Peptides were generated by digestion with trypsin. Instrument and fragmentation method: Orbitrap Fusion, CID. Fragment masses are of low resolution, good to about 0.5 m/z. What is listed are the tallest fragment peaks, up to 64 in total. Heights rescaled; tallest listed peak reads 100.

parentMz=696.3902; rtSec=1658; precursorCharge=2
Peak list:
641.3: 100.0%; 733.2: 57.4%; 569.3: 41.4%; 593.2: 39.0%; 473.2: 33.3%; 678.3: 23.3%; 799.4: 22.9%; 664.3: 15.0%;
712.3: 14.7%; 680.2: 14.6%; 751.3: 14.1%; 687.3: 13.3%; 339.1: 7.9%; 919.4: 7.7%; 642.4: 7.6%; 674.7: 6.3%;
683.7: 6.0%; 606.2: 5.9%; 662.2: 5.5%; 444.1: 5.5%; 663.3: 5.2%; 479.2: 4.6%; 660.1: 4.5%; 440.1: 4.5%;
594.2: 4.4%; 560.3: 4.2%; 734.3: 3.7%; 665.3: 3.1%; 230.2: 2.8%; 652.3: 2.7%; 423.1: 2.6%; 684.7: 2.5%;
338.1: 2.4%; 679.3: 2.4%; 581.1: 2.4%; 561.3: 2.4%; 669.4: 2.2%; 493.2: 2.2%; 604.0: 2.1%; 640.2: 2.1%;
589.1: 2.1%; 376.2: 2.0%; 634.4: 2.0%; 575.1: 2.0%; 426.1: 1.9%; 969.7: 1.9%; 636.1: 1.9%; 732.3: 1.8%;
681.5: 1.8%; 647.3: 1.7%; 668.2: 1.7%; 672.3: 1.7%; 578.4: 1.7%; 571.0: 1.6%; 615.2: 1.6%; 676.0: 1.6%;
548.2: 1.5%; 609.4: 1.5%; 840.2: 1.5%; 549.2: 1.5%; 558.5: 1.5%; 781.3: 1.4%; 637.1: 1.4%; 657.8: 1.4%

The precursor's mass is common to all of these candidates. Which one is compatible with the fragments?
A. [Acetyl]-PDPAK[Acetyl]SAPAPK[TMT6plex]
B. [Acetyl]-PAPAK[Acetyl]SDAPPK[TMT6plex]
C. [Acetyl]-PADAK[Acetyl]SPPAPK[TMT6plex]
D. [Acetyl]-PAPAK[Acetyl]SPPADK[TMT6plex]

A
Match counts for b and y ions: 12 for A, 7 for B, 5 for C and 4 for D.

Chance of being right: 99%
Explained peaks:
- y2+, 473.2
- y4+, 641.3
- y5+, 712.3
- y6+, 799.4
- y9++, 569.3
- b4+, 423.1
- b5+, 593.2
- b6+, 680.2
- b7+, 751.3
- b9+, 919.4
- b6-H2O+, 662.2
- b7-H2O+, 733.2
- a6+, 652.3
- prec-H2O++, 687.3
- b5+ iso1, 594.2
- y4+ iso1, 642.4